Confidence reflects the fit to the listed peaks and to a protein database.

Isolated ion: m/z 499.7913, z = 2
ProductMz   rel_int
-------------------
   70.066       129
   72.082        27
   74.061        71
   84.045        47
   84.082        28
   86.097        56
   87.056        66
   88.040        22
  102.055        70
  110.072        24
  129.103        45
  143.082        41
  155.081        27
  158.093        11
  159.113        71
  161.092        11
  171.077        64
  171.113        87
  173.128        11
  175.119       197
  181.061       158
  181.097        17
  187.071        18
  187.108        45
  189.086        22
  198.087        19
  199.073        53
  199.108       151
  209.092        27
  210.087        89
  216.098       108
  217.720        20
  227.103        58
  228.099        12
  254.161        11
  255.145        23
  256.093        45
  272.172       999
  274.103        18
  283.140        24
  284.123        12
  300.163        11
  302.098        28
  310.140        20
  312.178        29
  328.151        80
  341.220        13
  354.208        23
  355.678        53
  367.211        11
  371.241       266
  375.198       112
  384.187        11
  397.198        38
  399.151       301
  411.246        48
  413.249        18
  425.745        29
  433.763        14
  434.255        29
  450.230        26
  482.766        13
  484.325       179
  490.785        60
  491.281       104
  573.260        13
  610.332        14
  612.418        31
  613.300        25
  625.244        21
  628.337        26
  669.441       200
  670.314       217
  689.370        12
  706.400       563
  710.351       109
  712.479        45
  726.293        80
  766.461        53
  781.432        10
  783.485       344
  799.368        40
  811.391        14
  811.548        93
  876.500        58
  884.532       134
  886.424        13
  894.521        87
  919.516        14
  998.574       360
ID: NTNGKIPVR
Estimated confidence: fairly high, 95%
Modifications: none
Chemical formula: C42H75N15O13
Precursor error: +1.2 ppm
Share of listed intensity explained: 36%
Bonds covered: 7 of 8
Source protein: 1-phosphatidylinositol 4,5-bisphosphate phosphodiesterase beta-4 (PLCB4, Q15147)
Location: 159-167
Taxon: Homo sapiens
Annotated peaks: imm(P) (70.066), imm(V) (72.082), imm(T) (74.061), imm(K-NH3) (84.082), imm(L/I) (86.097), a1+ (87.056), y1-NH3+ (158.093), y1+ (175.119), b2-H2O+ (198.087), b2-NH3+ (199.073), b2+ (216.098), y3+ (371.241), internal-NGKI (413.249), y8-H2O++ (433.763), y8-NH3++ (434.255), y4+ (484.325), precursor-H2O++ (490.785), precursor-NH3++ (491.281), b6-H2O+ (610.332), y5+ (612.418), b6+ (628.337), y6+ (669.441), y7-NH3+ (766.461), y7+ (783.485), y8+ (884.532), precursor+ (998.574)
Likely interfering peptide: TPEPGEDPR, 2+, precursor 499.23. Ions: b2+ (199.108), y2+ (272.172), b3+ (328.151), y5+ (573.260), y6+ (670.314), b7+ (726.293)

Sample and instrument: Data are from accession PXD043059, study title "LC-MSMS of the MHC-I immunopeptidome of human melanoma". The sample derives from Homo sapiens. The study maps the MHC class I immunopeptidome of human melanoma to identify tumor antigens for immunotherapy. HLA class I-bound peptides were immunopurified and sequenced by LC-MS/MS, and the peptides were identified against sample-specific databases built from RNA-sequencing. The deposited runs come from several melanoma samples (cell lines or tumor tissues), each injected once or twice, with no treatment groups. Conditions of this sample: extract: MHC class I immunoprecipitated peptides. Undigested sample; no protease applied. Analysis was carried out on orbitrap.